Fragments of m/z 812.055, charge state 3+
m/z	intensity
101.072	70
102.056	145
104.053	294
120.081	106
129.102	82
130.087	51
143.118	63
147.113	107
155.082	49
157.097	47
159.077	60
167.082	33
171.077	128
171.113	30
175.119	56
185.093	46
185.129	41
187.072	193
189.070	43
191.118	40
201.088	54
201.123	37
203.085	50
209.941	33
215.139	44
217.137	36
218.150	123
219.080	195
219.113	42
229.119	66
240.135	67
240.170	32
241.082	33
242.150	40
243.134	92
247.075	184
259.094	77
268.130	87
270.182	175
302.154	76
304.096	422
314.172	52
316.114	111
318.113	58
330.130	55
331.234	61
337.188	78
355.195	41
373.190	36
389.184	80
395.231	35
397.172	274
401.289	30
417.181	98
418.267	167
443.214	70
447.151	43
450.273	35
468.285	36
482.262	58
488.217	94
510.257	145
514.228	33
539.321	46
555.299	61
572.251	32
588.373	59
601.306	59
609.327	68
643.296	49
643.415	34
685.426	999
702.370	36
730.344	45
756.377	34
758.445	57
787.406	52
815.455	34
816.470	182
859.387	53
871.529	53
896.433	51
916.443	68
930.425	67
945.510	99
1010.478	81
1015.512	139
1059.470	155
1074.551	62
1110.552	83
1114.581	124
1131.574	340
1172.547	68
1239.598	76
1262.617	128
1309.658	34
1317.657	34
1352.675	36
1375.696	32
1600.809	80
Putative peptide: DMGIALEEAELMGEEMPGLSLAK
Estimated probability: 0.99
PTMs: none
Molecular formula: C103H172N24O37S3
Theoretical neutral mass: 2433.1477 Da
Share of listed intensity explained: 65%
Backbone bonds with an ion: 20 of 22
Protein match: Uncharacterized oxidoreductase YkwC (ykwC, O34948)
Location: 241-263
Species: Bacillus subtilis
Observed mass: 2433.143 Da
Residues whose order the peaks leave open: D1-M2, G18-L19
Peak annotations:
Imm-E 102.056
Imm-M 104.053
y1-H2O 129.102
y1-NH3 130.087
internal GI-CO 143.118
y1 147.113
internal PG 155.082
internal GE-CO 159.077
internal GI 171.113
internal IA 185.129
internal GE 187.072
internal MG 189.070
internal EA 201.088
y2-NH3 201.123
internal LE-CO 215.139
y2 218.150
a2 219.080
internal EE-H2O 241.082
internal GIA 242.150
internal LE 243.134
b2 247.075
internal EE 259.094
internal MGI 302.154
b3 304.096
internal ALE 314.172
internal GEE 316.114
internal MGE 318.113
internal EEA 330.130
y3 331.234
internal PGLS 355.195
internal MGIA 373.190
a4 389.184
b4 417.181
y4 418.267
internal ALEE 443.214
internal PGLSL 468.285
b5 488.217
internal PGLSLA 539.321
y6 588.373
b6 601.306
y7 685.426
b7 730.344
y8 816.470
b8 859.387
b9 930.425
y9 945.510
b10 1059.470
y10 1074.551
y11 1131.574
b11 1172.547
y12 1262.617
y13 1375.696

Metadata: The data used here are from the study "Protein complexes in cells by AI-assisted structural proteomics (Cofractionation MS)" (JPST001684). Source organism: Bacillus subtilis subsp. subtilis str. 168. Experimental condition: strain: 168. Digestion was done with trypsin. Data acquired on Q Exactive.